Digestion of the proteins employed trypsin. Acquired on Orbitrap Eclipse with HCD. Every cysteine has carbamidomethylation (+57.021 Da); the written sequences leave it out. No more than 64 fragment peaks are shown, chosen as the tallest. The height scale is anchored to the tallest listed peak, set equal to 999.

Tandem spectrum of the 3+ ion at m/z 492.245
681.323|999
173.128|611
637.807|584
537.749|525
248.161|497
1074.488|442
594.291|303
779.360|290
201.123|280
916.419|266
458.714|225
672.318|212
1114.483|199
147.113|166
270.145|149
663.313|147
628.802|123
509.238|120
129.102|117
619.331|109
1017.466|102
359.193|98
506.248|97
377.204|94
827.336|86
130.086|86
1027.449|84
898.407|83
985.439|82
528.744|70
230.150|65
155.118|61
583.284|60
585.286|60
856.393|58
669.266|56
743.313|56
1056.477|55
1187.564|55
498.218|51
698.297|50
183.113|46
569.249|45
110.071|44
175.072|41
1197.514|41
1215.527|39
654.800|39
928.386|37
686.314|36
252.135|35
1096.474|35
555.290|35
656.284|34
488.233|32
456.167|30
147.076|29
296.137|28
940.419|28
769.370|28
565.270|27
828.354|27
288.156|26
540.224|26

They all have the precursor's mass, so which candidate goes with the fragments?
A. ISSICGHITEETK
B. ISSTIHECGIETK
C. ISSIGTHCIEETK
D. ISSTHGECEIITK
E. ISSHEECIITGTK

C, ISSIGTHCIEETK. Matched b and y ions stand at 12 for A, 10 for B, 19 for C, 10 for D and 8 for E.

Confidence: almost certain
Labelled peaks:
* 110.071 = Imm-H
* 129.102 = y1-18
* 130.086 = y1-17
* 147.076 = internal-SS-28
* 147.113 = y1
* 173.128 = a2
* 175.072 = internal-SS
* 183.113 = b2-18
* 201.123 = b2
* 230.150 = y2-18
* 248.161 = y2
* 270.145 = b3-18
* 288.156 = b3
* 296.137 = internal-GTH
* 359.193 = y3-18
* 377.204 = y3
* 456.167 = internal-GTHC
* 458.714 = y7^2+
* 488.233 = y4-18
* 506.248 = y4
* 509.238 = y8^2+
* 528.744 = y9-18^2+
* 537.749 = y9^2+
* 540.224 = internal-HCIE
* 585.286 = y10-18^2+
* 594.291 = y10^2+
* 619.331 = y5
* 628.802 = y11-18^2+
* 637.807 = y11^2+
* 672.318 = y12-18^2+
* 681.323 = y12^2+
* 779.360 = y6
* 856.393 = b8
* 898.407 = y7-18
* 916.419 = y7
* 1017.466 = y8
* 1056.477 = y9-18
* 1074.488 = y9
* 1187.564 = y10